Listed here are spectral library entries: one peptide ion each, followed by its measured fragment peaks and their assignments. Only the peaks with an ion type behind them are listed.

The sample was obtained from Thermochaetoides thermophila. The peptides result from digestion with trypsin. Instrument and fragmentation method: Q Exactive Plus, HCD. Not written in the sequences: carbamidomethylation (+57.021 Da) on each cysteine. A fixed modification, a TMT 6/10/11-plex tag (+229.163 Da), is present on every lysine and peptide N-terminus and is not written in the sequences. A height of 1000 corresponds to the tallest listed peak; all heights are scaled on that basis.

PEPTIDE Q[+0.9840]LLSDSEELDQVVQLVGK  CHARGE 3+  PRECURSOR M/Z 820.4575
101.0705=63 = immonium Q
102.0543=83 = immonium E
199.0704=43 = int(SE-H2O)
199.1434=39 = int(VV)
200.1383=45 = int(QV-CO)
201.1225=51 = int(LS)
217.0817=45 = int(SE)
228.1336=128 = int(QV)
229.1169=52 = int(LD)
230.1696=278 = tag ion
244.0919=143 = int(DQ)
259.0910=51 = int(EE)
327.2025=50 = int(QVV)
341.2173=48 = int(VQL)
343.1605=54 = int(DQV)
357.1761=67 = int(LDQ)
376.2743=381 = y1+
433.2958=1000 = y2+
472.2951=75 = b2+
532.3642=796 = y3+
585.3781=234 = b3+
645.4487=396 = y4+
672.4105=101 = b4+
756.4796=130 = y5-NH3+
773.5085=356 = y5+
787.4387=238 = b5+
856.4579=82 = b6-H2O+
872.5755=404 = y6+
874.4644=186 = b6+
971.6408=75 = y7+
1003.5116=428 = b7+
1104.5559=43 = a8+
1114.5416=39 = b8-H2O+
1132.5531=728 = b8+
1245.6346=208 = b9+
1360.6653=229 = b10+
1488.7235=137 = b11+
1587.7892=53 = b12+
Est. probability: 98%